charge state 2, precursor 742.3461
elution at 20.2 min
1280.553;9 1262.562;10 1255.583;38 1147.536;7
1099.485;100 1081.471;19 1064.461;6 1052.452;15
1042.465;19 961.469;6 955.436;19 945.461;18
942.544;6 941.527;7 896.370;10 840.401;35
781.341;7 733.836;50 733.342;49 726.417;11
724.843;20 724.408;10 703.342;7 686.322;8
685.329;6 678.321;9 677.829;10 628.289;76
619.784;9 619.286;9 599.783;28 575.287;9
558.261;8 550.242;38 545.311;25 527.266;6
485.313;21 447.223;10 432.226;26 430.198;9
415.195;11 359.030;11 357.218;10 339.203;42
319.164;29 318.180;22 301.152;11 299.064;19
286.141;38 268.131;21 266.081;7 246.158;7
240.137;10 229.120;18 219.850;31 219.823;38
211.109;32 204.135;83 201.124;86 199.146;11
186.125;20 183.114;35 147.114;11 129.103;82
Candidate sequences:
1) EVGVGSDHQQQDGK - 99%
PTMs: none
Molecular formula: C59H94N20O25
Calculated mass: 1482.6699 Da
Explained intensity: 70%
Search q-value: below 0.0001
Source protein: Isoform B of V-type proton ATPase subunit H (VhaSFD, Q9V3J1-2)
Protein positions: 229-242
Taxon: Drosophila melanogaster
Measured neutral mass: 1482.678 Da
Fragment matches: y_10 (1099.485); a_2 (201.124); y_2 (204.135); y_1-H2O (129.103); y_12++ (628.289); parent-NH3++ (733.836); parent-H2O++ (733.342); y_10++ (550.242); b_3 (286.141); y_12 (1255.583); y_7 (840.401); b_2-H2O (211.109); y_3 (319.164); y_11++ (599.783); b_3-H2O (268.131); y_2-H2O (186.125); y_9 (1042.465); y_10-H2O (1081.471); y_8 (955.436); b_2 (229.120); y_1 (147.114); y_3-H2O (301.152); y_13++ (677.829); y_4 (447.223); b_12-H2O (1262.562); y_5 (575.287); b_12 (1280.553); y_12-NH3++ (619.784); y_4-NH3 (430.198); y_12-H2O++ (619.286); y_5-NH3 (558.261); y_6-NH3 (686.322); b_11-H2O (1147.536); y_6 (703.342); b_8 (781.341); y_6-H2O (685.329)

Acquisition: The analysed material came from Drosophila melanogaster. Proteins were proteolysed with trypsin. Fragmentation was carried out by HCD, with Q Exactive HF as the instrument.